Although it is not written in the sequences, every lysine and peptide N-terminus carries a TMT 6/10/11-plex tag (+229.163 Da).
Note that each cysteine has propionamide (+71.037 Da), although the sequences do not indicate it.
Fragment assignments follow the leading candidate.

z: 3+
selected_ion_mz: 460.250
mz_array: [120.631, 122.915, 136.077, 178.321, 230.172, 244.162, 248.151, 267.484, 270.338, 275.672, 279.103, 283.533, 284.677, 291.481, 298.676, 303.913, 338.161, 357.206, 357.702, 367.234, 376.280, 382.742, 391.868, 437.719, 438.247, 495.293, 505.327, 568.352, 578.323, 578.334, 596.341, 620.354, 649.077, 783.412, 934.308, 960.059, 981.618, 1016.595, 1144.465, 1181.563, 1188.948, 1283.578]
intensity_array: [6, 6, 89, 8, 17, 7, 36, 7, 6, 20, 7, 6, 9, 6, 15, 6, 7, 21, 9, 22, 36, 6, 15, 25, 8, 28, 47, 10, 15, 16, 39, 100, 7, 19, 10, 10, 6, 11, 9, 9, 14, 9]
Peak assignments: 376.280 is y_1 | 505.327 is y_2 | 620.354 is y_3 | 783.412 is y_4 | 367.234 is b_1 | 495.293 is b_3 | 248.151 is b_3(2+) | 596.341 is b_4 | 298.676 is b_4(2+) | 437.719 is b_6(2+) | 578.323 is b_4-H2O | 279.103 is int YD | 136.077 is imm Y | 230.172 is intact tag
Putative IDs:
#1 HAGTYDQ[+0.9840]K	99%
Modified residues: deamidation on Q7; Matched intensity: 65%; Bonds covered: 6 of 7; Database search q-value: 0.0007; Source protein: Tubulin polymerization-promoting protein (Tppp, Q7TQD2); Organism: Mus musculus; Precursor neutral mass: 1377.728 Da; Order not shown by the fragments: A2-G3

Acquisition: Source organism: Mus musculus. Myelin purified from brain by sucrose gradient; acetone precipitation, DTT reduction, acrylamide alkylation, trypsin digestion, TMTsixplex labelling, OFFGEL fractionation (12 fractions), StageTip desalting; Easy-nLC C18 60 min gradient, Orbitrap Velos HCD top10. Experimental condition: material: brain myelin; mixed conditions: wild type and FA2H knockout at 6, 13 and 17 months. Proteolysis: trypsin. Note that the instrument was LTQ Orbitrap Velos. Note that fragments of known charge are reported as if singly charged.